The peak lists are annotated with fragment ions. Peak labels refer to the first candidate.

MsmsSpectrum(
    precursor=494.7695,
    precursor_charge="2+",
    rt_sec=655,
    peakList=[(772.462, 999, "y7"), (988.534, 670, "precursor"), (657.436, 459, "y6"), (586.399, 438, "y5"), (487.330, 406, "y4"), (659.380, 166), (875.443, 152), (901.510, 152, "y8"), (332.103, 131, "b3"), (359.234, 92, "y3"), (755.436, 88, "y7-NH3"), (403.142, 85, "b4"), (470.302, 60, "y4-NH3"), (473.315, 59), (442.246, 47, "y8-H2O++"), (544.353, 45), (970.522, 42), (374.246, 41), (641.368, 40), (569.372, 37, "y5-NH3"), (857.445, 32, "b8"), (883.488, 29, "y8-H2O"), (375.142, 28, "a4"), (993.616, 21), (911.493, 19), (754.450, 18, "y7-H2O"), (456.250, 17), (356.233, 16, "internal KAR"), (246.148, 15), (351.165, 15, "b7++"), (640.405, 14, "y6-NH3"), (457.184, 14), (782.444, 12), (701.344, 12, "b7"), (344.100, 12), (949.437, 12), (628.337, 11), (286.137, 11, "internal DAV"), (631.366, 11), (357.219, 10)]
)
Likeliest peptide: SEDAVKARL
ID confidence: 99%
Alternative assignments: none
Calculated monoisotopic mass: 987.5349 Da | Precursor mass error: -10.6 ppm | Intensity explained: 85% | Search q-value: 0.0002 | Taxon: Homo sapiens | Order not fixed by the main ion series: none

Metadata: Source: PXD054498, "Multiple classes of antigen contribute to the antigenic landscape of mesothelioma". The biological source of the sample is Homo sapiens. Recorded for this sample: material: pleural effusion cells; clinical group: epithelioid malignant pleural mesothelioma; extract: HLA class I peptides (W6/32 immunoprecipitation). The samples were not digested with a protease. Instrument for these spectra: Bruker Daltonics timsTOF series.